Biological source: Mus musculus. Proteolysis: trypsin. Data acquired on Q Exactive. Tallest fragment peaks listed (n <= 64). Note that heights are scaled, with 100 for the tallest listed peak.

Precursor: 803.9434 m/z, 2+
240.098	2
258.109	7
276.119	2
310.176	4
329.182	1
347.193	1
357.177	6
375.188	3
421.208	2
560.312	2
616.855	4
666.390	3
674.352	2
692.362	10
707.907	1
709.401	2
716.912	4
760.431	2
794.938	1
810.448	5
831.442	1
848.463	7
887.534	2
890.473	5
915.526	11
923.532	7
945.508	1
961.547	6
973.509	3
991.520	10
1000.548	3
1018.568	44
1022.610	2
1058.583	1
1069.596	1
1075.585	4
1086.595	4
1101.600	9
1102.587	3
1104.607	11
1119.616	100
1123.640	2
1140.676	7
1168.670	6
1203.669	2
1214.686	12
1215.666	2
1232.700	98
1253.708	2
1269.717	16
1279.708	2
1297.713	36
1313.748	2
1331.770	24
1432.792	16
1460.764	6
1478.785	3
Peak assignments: {"y2": 310.18, "y6": 692.36, "y7": 848.46, "y8": 961.55, "y9": 1018.57, "y10": 1119.62, "y10(2+)": 560.31, "y11": 1232.70, "y11(2+)": 616.86, "y12": 1331.77, "y12(2+)": 666.39, "y13(2+)": 716.91, "y14(2+)": 760.43, "b3": 276.12, "b4": 375.19, "b9": 915.53, "b11": 1069.60, "b12": 1168.67, "b13": 1297.71, "b14": 1460.76, "y3-H2O": 421.21, "y6-H2O": 674.35, "y7-NH3": 831.44, "y10-H2O": 1101.60, "y10-NH3": 1102.59, "y11-H2O": 1214.69, "y11-NH3": 1215.67, "y12-H2O": 1313.75, "y13-H2O(2+)": 707.91, "b3-H2O": 258.11, "b4-H2O": 357.18, "b13-H2O": 1279.71, "a4": 347.19, "a9": 887.53, "a12": 1140.68, "a13": 1269.72, "precursor-H2O(2+)": 794.94}
Likeliest peptide: SSTVLTGLRPGVEYK (confident, 99%)
PTMs: none
Elemental formula: C71H119N19O23
Calculated mass: 1605.8726 Da
Precursor mass error: -0.2 ppm
Precursor neutral mass: 1605.872 Da
Residues whose order the peaks leave open: P10-G11